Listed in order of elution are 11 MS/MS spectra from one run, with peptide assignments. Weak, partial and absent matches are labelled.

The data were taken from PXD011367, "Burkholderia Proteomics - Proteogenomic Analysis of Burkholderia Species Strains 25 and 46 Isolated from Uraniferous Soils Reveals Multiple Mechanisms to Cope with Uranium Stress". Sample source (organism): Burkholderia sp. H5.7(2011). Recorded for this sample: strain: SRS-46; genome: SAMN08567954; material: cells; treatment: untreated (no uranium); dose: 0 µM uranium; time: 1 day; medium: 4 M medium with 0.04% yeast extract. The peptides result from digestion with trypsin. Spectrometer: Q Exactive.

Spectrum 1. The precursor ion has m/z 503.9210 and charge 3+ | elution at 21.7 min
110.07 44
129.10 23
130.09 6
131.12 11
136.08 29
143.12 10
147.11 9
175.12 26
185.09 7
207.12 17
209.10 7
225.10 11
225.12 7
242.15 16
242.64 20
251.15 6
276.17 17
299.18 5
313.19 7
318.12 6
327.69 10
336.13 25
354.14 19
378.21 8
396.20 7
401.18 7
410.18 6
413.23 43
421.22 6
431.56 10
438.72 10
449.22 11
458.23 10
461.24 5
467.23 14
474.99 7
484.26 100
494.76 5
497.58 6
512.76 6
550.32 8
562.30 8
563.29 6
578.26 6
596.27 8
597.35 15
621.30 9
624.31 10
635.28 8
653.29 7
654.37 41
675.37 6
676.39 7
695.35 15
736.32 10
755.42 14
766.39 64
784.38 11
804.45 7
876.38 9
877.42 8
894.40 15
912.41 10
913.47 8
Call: ESHLEGTTGIAHTR via the M+1 peak (secure)
Ion assignments:
| m/z | ion |
|---|---|
| 110.07 | H immonium |
| 175.12 | y1 |
| 207.12 | y3++ |
| 209.10 | internal AH |
| 225.10 | internal SH |
| 242.15 | internal GIA |
| 242.64 | y4++ |
| 251.15 | internal HL |
| 276.17 | y2 |
| 299.18 | y5++ |
| 327.69 | y6++ |
| 336.13 | b3-H2O |
| 354.14 | b3 |
| 378.21 | y7++ |
| 396.20 | y3-NH3 |
| 413.23 | y3 |
| 431.56 | y12+++ |
| 449.22 | b4-H2O |
| 467.23 | b4 |
| 484.26 | y4 |
| 497.58 | prec-H2O+++ |
| 512.76 | y10-H2O++ |
| 578.26 | b5-H2O |
| 596.27 | b5 |
| 597.35 | y5 |
| 635.28 | b6-H2O |
| 653.29 | b6 |
| 654.37 | y6 |
| 736.32 | b7-H2O |
| 755.42 | y7 |
| 894.40 | b9-H2O |
| 912.41 | b9 |
| 913.47 | y9 |

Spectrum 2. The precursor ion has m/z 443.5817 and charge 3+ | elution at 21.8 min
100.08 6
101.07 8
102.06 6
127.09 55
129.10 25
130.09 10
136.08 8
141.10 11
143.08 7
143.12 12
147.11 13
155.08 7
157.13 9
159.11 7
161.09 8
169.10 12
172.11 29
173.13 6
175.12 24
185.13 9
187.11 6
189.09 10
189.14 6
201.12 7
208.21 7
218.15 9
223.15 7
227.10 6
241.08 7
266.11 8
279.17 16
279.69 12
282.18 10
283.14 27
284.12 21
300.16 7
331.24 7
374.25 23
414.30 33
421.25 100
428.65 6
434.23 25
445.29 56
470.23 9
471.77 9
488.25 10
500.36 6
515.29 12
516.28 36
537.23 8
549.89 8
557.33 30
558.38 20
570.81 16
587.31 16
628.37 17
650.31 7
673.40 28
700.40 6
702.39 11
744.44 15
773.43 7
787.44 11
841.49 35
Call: [+43.0058]-KQSTPADIAAKR (favoured) or K[+43.0058]QSTPADIAAKR (outside chance)
Ion assignments (best match):
| m/z | ion |
|---|---|
| 101.07 | Q immonium |
| 141.10 | internal PA-CO |
| 143.08 | internal AA |
| 157.13 | internal IA-CO |
| 161.09 | internal ST-CO |
| 169.10 | internal PA |
| 172.11 | b1 |
| 175.12 | y1 |
| 185.13 | internal IA |
| 189.09 | internal ST |
| 223.15 | y4++ |
| 279.69 | y5++ |
| 283.14 | b2-NH3 |
| 284.12 | internal PAD |
| 300.16 | b2 |
| 374.25 | y3 |
| 421.25 | y8++ |
| 445.29 | y4 |
| 470.23 | b4-H2O |
| 471.77 | y9++ |
| 488.25 | b4 |
| 515.29 | y10++ |
| 558.38 | y5 |
| 570.81 | y11-NH3++ |
| 673.40 | y6 |
| 744.44 | y7 |
| 841.49 | y8 |

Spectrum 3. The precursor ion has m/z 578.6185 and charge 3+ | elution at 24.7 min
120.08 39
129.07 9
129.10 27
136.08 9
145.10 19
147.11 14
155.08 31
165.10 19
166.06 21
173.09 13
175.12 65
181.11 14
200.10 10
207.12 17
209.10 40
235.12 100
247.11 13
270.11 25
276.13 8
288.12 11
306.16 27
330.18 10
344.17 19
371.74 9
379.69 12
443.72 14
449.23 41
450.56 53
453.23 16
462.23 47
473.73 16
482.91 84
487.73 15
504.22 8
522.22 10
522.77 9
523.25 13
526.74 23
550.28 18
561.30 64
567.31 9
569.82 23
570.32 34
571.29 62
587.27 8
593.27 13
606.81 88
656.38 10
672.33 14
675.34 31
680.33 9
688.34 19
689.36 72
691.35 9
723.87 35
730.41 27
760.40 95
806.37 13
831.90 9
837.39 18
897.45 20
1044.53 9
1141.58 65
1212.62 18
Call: unidentified

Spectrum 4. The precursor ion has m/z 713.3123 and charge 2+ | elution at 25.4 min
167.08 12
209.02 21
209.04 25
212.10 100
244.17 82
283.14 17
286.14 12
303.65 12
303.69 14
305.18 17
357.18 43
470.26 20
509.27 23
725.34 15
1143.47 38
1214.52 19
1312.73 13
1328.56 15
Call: PNASDTDTDGFSAK (probable)
Ion assignments:
| m/z | ion |
|---|---|
| 212.10 | b2 |
| 283.14 | b3 |
| 305.18 | y3 |
| 509.27 | y5 |
| 725.34 | y7 |
| 1143.47 | y11 |
| 1214.52 | y12 |
| 1328.56 | y13 |

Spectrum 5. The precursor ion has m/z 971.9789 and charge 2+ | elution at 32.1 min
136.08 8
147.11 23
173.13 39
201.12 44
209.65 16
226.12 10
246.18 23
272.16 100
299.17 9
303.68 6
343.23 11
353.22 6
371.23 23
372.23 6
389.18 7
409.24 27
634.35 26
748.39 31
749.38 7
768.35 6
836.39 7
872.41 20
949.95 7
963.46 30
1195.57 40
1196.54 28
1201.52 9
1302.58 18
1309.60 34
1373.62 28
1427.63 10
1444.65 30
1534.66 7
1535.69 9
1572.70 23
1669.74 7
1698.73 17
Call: SIAVQAATNTTDNPQYVK and a sodium ion in place of a proton (+21.982 Da), position not fixed by the fragments (probable)
Ion assignments:
| m/z | ion |
|---|---|
| 136.08 | Y immonium |
| 147.11 | y1 |
| 173.13 | a2 |
| 201.12 | b2 |
| 226.12 | internal PQ |
| 246.18 | y2 |
| 272.16 | b3 |
| 299.17 | internal AVQ |
| 343.23 | a4 |
| 353.22 | b4-H2O |
| 371.23 | b4 |
| 389.18 | internal PQY |
| 409.24 | y3 |
| 634.35 | y5 |
| 748.39 | y6 |
| 836.39 | y15++ |
| 963.46 | prec-NH3++ |
| 1195.57 | b12 |
| 1201.52 | y10 |
| 1302.58 | y11 |
| 1309.60 | b13 |
| 1373.62 | y12 |
| 1427.63 | y13-NH3 |
| 1444.65 | y13 |
| 1572.70 | y14 |

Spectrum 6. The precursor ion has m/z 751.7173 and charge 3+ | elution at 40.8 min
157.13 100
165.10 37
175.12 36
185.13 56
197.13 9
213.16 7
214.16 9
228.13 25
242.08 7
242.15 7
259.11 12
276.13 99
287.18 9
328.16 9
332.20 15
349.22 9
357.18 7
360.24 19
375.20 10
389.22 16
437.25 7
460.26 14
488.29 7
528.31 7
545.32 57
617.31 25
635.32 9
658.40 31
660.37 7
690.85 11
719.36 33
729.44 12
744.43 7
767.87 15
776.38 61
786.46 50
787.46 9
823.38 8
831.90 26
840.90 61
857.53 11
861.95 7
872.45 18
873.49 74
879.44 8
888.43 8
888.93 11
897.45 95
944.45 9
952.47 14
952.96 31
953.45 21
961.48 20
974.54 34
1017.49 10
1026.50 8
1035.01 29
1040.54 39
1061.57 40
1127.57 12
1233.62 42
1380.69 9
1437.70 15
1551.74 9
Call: AIFQLENGFD[+57.0215]STSGALGQGKR (probable)
Ion assignments:
| m/z | ion |
|---|---|
| 157.13 | a2 |
| 175.12 | y1 |
| 185.13 | b2 |
| 214.16 | internal QL-CO |
| 242.15 | internal QL |
| 276.13 | internal FQ |
| 332.20 | b3 |
| 357.18 | internal LEN |
| 360.24 | y3 |
| 389.22 | internal IFQ |
| 437.25 | y9++ |
| 460.26 | b4 |
| 488.29 | y4 |
| 545.32 | y5 |
| 617.31 | y12++ |
| 658.40 | y6 |
| 690.85 | y13++ |
| 719.36 | y14++ |
| 729.44 | y7 |
| 767.87 | y15-NH3++ |
| 776.38 | y15++ |
| 786.46 | y8 |
| 831.90 | y16-H2O++ |
| 840.90 | y16++ |
| 873.49 | y9 |
| 888.43 | y17-H2O++ |
| 888.93 | y17-NH3++ |
| 897.45 | y17++ |
| 952.47 | y18-H2O++ |
| 952.96 | y18-NH3++ |
| 961.48 | y18++ |
| 974.54 | y10 |
| 1026.50 | y19-NH3++ |
| 1035.01 | y19++ |
| 1061.57 | y11 |
| 1233.62 | y12 |
| 1380.69 | y13 |
| 1437.70 | y14 |
| 1551.74 | y15 |

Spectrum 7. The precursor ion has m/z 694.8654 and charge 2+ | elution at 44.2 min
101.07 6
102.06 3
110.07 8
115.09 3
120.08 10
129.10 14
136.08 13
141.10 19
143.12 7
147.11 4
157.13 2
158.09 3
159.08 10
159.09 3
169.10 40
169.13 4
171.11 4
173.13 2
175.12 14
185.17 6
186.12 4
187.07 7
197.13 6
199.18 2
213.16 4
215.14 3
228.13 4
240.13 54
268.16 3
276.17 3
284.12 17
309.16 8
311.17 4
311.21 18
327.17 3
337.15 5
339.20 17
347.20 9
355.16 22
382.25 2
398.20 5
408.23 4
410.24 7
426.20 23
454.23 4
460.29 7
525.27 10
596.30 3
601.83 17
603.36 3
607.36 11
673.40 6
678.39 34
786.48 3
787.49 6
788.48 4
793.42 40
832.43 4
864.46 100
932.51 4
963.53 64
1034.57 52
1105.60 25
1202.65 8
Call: not identified

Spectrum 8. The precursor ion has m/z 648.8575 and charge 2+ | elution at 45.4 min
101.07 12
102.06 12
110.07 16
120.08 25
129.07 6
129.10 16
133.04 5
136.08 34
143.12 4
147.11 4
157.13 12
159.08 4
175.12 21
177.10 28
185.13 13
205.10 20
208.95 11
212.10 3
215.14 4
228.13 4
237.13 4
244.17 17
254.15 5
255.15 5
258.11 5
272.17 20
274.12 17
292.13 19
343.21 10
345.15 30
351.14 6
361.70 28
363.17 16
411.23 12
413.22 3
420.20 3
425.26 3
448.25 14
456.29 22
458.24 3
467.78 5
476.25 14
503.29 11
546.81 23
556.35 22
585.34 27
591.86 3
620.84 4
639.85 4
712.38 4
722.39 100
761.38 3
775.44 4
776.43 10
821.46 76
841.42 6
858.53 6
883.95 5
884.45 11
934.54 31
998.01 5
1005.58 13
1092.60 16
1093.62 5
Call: none found

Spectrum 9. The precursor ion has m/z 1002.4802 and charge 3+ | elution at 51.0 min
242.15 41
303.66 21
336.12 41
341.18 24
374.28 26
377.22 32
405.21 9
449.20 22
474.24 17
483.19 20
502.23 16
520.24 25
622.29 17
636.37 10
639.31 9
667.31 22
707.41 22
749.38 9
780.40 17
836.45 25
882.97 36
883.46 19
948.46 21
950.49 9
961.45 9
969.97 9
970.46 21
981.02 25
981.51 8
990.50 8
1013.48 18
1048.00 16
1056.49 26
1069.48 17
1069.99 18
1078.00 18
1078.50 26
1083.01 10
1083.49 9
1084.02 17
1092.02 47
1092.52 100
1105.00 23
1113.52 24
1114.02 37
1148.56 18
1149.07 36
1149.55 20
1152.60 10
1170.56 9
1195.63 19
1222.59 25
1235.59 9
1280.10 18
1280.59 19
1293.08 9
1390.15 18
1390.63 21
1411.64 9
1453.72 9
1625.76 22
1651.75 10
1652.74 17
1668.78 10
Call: ALGYDFIASEGNVGDWDSTK[+43.0058]EAFDKVK (probable)
Ion assignments:
| m/z | ion |
|---|---|
| 242.15 | b3 |
| 336.12 | internal GYD |
| 374.28 | y3 |
| 377.22 | a4 |
| 405.21 | b4 |
| 449.20 | internal LGYD |
| 483.19 | internal GYDF |
| 502.23 | b5-H2O |
| 520.24 | b5 |
| 636.37 | y5 |
| 639.31 | a6 |
| 667.31 | b6 |
| 707.41 | y6 |
| 780.40 | b7 |
| 836.45 | y7 |
| 961.45 | y17-NH3++ |
| 969.97 | y17++ |
| 970.46 | y17++ isotope |
| 1069.48 | y19-NH3++ |
| 1078.00 | y19++ |
| 1078.50 | y19++ isotope |
| 1105.00 | y20-NH3++ |
| 1113.52 | y20++ |
| 1114.02 | y20++ isotope |
| 1195.63 | y10 |
| 1651.75 | y14-NH3 |
| 1652.74 | y14-NH3 isotope |
| 1668.78 | y14 |

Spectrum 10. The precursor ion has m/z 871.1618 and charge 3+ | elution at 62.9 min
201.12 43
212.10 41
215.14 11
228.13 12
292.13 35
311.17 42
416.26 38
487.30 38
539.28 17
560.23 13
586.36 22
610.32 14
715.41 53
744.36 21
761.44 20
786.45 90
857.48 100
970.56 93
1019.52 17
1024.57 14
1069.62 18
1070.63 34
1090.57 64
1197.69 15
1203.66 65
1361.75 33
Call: NLPSVPLTSQIVYQVLAAEVALQR via the M+2 peak (favoured) or NLPSVPLTSQ[+0.9840]IVYQVLAAEVALQR via the M+1 peak (outside chance) or NLPSVPLTSQIVYQ[+0.9840]VLAAEVALQR via the M+1 peak (outside chance)
Ion assignments (best match):
| m/z | ion |
|---|---|
| 215.14 | internal LT |
| 228.13 | b2 |
| 292.13 | internal YQ |
| 416.26 | y3 |
| 487.30 | y4 |
| 586.36 | y5 |
| 715.41 | y6 |
| 786.45 | y7 |
| 857.48 | y8 |
| 970.56 | y9 |
| 1069.62 | y10 |
| 1070.63 | y10 isotope |
| 1197.69 | y11 |

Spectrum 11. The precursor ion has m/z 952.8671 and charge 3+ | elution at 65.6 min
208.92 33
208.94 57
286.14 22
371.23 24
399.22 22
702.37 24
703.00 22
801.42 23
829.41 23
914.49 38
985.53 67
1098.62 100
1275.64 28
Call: VADIIGTIEGIAFQTNILALNAAVEAAR via the M+2 peak (uncertain) or VADITGIIEGIAFQTNILALNAAVEAAR via the M+2 peak (outside chance)
Ion assignments (best match):
| m/z | ion |
|---|---|
| 286.14 | b3 |
| 371.23 | a4 |
| 399.22 | b4 |
| 801.42 | y8 |
| 914.49 | y9 |
| 985.53 | y10 |
| 1098.62 | y11 |